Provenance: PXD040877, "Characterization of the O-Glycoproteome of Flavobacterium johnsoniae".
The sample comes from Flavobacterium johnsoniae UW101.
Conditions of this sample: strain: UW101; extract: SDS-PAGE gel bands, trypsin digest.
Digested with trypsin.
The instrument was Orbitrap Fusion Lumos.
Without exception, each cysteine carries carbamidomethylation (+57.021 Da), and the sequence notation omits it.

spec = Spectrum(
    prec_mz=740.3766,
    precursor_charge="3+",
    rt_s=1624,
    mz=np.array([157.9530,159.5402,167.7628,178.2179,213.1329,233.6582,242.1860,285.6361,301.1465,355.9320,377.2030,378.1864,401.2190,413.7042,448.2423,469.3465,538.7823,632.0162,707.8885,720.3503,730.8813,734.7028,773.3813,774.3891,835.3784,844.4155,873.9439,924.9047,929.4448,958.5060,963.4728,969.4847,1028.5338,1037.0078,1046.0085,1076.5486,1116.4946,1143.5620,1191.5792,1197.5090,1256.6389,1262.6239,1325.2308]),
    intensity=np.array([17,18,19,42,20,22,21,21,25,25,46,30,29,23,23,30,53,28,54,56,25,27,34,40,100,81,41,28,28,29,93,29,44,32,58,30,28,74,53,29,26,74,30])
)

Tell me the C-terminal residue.
Lysine, symbol K.

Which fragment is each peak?
242.1860: LK internal
377.2030: y3
378.1864: b7-H2O²⁺
413.7042: b8-H2O²⁺
448.2423: y4
538.7823: y10²⁺
720.3503: y7
734.7028: prec-NH3³⁺
773.3813: b7
774.3891: y15²⁺
835.3784: y8
844.4155: b8
873.9439: y17²⁺
963.4728: y9
1028.5338: b10
1037.0078: b20²⁺
1046.0085: y20²⁺
1076.5486: y10
1143.5620: b11
1191.5792: y11
1256.6389: b12
1262.6239: y12

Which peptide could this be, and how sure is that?
  KSQEAQTALADLKDNSAATEK: confident, 99%

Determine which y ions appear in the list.
y3, y4, y7, y8, y9, y10, y11, y12, y15, y17 and y20.

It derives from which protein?
Hypothetical lipoprotein (Fjoh_5000, A5F9X2), residues 64 to 84.

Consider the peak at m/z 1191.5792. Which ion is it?
m/z 1191.5792 corresponds to y11, i.e. the last 11 residues (DLKDNSAATEK), charge 1+.